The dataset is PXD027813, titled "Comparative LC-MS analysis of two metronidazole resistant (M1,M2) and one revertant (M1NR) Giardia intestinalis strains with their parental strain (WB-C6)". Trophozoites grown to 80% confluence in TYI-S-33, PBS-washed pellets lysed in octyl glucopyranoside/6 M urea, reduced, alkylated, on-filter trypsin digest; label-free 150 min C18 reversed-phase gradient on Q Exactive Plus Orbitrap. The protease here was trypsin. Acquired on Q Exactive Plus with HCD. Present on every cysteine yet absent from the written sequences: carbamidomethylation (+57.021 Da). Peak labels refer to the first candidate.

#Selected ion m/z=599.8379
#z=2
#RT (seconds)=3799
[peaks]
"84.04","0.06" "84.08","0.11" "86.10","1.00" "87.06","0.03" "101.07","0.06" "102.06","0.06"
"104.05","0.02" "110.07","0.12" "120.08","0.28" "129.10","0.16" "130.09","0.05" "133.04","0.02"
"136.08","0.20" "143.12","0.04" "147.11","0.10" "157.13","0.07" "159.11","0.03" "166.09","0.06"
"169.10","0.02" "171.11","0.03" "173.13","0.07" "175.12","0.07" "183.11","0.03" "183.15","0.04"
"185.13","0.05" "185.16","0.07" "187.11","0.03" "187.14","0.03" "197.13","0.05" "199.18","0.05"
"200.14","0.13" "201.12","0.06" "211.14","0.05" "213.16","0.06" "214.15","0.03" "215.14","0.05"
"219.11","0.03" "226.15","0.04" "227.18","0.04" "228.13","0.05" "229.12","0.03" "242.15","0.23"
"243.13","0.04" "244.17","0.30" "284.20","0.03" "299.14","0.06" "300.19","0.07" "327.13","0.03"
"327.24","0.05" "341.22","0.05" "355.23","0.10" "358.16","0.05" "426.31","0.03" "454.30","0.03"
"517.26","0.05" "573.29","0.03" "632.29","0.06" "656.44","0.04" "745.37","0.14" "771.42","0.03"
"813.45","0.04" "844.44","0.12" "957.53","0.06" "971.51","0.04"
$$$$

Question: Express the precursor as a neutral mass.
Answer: The m/z less the proton mass (1.00728), all multiplied by 2, is 1197.661 Da.

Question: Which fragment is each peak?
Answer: 84.08: imm K-NH3 | 86.10: imm L/I | 101.07: a(2) | 129.10: y(1)-H2O | 130.09: y(1)-NH3 | 143.12: internal-GI-CO | 147.11: y(1) | 171.11: internal-GI | 185.16: internal-LV-CO | 199.18: internal-IL-CO | 201.12: internal-LD-CO | 213.16: internal-LV | 214.15: a(3) | 226.15: y(2)-H2O | 227.18: internal-IL | 229.12: internal-LD | 242.15: b(3) | 244.17: y(2) | 284.20: internal-GIL | 327.24: a(4) | 355.23: b(4) | 426.31: a(5) | 454.30: b(5) | 517.26: y(5) | 632.29: y(6) | 745.37: y(7) | 844.44: y(8) | 957.53: y(9)

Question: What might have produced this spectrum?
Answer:
1. AGILVLDASDPK (0.99)

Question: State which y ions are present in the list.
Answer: y1, y2, y5, y6, y7, y8 and y9.

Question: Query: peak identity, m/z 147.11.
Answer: It is y(1) at m/z 147.11: the last residue (K), charge 1+.

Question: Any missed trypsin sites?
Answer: Missed sites: 0.

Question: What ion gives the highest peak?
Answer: What appears at m/z 86.10 is imm L/I, namely the immonium ion of leucine or isoleucine.